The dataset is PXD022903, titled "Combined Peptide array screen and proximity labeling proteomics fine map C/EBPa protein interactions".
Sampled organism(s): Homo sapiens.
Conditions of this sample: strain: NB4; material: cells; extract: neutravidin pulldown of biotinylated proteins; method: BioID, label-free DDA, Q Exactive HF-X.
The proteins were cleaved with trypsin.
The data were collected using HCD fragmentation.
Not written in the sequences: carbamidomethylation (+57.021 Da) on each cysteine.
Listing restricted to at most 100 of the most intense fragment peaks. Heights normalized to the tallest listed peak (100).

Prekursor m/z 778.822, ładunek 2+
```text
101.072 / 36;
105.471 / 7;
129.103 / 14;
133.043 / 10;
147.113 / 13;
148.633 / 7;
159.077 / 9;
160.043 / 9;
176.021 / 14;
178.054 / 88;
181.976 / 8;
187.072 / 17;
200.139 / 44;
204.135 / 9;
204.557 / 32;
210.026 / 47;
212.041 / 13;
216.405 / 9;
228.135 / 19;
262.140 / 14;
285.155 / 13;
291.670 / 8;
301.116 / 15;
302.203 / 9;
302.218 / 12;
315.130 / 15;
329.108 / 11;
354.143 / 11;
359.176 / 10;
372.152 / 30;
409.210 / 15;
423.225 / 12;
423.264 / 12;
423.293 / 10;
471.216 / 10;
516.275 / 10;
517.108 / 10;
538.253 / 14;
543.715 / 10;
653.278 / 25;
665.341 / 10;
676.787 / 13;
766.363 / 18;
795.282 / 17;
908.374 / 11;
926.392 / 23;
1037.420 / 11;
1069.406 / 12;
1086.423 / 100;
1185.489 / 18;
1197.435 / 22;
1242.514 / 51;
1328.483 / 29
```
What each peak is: 147.113 [y1] | 262.140 [y2] | 409.210 [y3] | 538.253 [y4] | 653.278 [y5] | 766.363 [y6] | 926.392 [y7] | 1086.423 [y8] | 543.715 [y8²⁺] | 1185.489 [y9] | 1242.514 [y10] | 187.072 [b2] | 315.130 [b3] | 372.152 [b4] | 471.216 [b5] | 129.103 [y1-H2O] | 908.374 [y7-H2O] | 1069.406 [y8-NH3] | 676.787 [y11-H2O²⁺] | 354.143 [b4-H2O] | 159.077 [a2] | 285.155 [QGV internal] | 301.116 [DQG internal] | 101.072 [immonium Q] | 133.043 [immonium C(cam)]
Interpretation: ADQGVCCIDEFDK (confidence 0.99)
Mods: only the fixed ones
Molecular formula: C63H97N17O25S2
Matched intensity: 51%
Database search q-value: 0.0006
From protein: DNA replication licensing factor MCM7 (MCM7, P33993)
Organism: Homo sapiens
Observed mass: 1555.629 Da
Residues the ladder does not order: A1-D2